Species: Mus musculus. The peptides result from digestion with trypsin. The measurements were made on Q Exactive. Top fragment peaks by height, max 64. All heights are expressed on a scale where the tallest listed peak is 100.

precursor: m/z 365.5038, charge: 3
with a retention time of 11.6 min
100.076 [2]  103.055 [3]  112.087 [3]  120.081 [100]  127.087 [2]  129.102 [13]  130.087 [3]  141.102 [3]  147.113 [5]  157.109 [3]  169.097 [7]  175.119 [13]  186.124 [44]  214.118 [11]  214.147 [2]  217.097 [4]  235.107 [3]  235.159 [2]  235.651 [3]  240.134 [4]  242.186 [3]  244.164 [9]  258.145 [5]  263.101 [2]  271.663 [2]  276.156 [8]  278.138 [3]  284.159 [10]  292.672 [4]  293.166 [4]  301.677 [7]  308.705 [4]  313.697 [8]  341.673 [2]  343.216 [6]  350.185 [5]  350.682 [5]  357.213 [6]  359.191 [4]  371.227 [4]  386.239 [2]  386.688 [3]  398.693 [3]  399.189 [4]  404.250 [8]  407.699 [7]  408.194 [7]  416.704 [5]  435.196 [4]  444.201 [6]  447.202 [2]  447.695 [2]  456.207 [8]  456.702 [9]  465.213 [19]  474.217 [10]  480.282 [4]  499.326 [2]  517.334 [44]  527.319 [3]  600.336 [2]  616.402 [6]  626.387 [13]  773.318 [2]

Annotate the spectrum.
imm F (120.081), y7-18^2 (465.213), y1 (175.119), y7^2 (474.217), y3^2 (244.164), y4^2 (301.677), y6-18^2 (407.699), y6-17^2 (408.194), y5-18^2 (350.185), y6^2 (416.704), y5-17^2 (350.682), y4-18^2 (292.672), y4-17^2 (293.166), y5^2 (359.191), y6^3 (278.138), a2 (235.107), y3-17^2 (235.651), y1-18 (157.109), imm R-17 (112.087), b2 (263.101)

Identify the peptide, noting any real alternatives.
- FDDDDRRR | 99%